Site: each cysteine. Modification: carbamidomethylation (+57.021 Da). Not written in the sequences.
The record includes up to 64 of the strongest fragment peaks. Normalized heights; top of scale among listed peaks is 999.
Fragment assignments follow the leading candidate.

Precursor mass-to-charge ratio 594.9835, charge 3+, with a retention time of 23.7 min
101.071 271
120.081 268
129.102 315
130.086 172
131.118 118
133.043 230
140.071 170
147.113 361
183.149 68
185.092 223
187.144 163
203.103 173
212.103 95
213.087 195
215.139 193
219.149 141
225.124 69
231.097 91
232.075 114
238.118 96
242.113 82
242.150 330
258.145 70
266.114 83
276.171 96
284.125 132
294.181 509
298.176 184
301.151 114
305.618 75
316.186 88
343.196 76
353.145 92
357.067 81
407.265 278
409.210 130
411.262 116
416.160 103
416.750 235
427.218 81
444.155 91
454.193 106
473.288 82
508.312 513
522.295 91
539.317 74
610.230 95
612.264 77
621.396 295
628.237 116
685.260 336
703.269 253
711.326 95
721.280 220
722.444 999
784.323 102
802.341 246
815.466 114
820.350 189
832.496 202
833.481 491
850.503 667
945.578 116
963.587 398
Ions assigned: {"y1 +K": 147.11, "y2 +F": 294.18, "y3 +L": 407.27, "y4 +T": 508.31, "y5 +L": 621.40, "y6 +T": 722.44, "y7 +Q": 850.50, "y8 +L": 963.59, "b2 +ET": 231.10, "b7": 721.28, "b8 +V": 820.35, "y1-H2O": 129.10, "y1-NH3": 130.09, "y2-H2O": 276.17, "y7-H2O": 832.50, "y7-NH3": 833.48, "y7-H2O++": 416.75, "y8-H2O": 945.58, "y8-H2O++": 473.29, "b2-H2O": 213.09, "b3-H2O": 284.13, "b4-H2O": 444.16, "b7-H2O": 703.27, "b8-H2O": 802.34, "a2": 203.10, "TL-CO internal": 187.14, "TL internal": 215.14, "AC internal": 232.08, "LQ internal": 242.15, "TGV internal": 258.15, "TLT-H2O internal": 298.18, "TLT internal": 316.19, "LQT internal": 343.20, "imm Q": 101.07, "imm F": 120.08, "imm C(cam)": 133.04}
Suggested sequence: ETACTTGVLQTLTLFK [99%]
Theoretical neutral mass: 1781.9233 Da; Error: +3.0 ppm; Observed mass: 1781.929 Da; Order taken from the database: E1-T2, A3-G7

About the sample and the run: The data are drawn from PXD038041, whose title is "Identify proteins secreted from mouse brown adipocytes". Sample source (organism): Mus musculus. Recorded for this sample: strain: immortalized brown preadipocytes; material: conditioned medium of differentiated brown adipocytes; medium: serum-free medium, 24 h; extract: 3-kDa concentrated secreted proteins, in-gel tryptic digest. The digestion used trypsin. Acquisition was done on Q Exactive.